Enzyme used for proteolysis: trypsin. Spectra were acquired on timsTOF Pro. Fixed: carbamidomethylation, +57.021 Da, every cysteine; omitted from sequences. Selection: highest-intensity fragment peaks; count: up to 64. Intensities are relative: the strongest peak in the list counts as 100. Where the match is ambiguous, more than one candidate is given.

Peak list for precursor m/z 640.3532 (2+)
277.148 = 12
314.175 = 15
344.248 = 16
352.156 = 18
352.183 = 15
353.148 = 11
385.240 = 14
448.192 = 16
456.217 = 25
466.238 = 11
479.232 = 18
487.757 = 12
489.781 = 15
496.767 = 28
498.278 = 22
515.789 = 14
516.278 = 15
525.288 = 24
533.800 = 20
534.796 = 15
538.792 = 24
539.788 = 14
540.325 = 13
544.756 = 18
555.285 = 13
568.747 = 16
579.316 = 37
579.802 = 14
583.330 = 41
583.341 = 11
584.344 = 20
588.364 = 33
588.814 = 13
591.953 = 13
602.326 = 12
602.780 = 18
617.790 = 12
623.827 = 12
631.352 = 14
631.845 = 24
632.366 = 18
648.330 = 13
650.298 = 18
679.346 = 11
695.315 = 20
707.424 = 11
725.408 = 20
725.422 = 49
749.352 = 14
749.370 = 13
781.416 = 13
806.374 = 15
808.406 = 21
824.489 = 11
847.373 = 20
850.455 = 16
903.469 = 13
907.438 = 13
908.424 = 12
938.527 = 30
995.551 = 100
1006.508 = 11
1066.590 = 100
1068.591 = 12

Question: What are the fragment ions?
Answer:
y6: 588.364
y7: 725.422
y8: 824.489
y9: 938.527
y10: 995.551
y10^2: 498.278
y11: 1066.590
y11^2: 533.800
y12^2: 583.341
b5: 456.217
b6: 555.285
b8: 749.370
b9: 806.374
b10: 907.438
y7-H2O: 707.424
y11-NH3^2: 525.288
precursor-H2O^2: 631.352
precursor-NH3^2: 631.845
int GTIL: 385.240

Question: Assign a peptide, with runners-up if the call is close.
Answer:
  NVAGNVHGGTILK [0.99]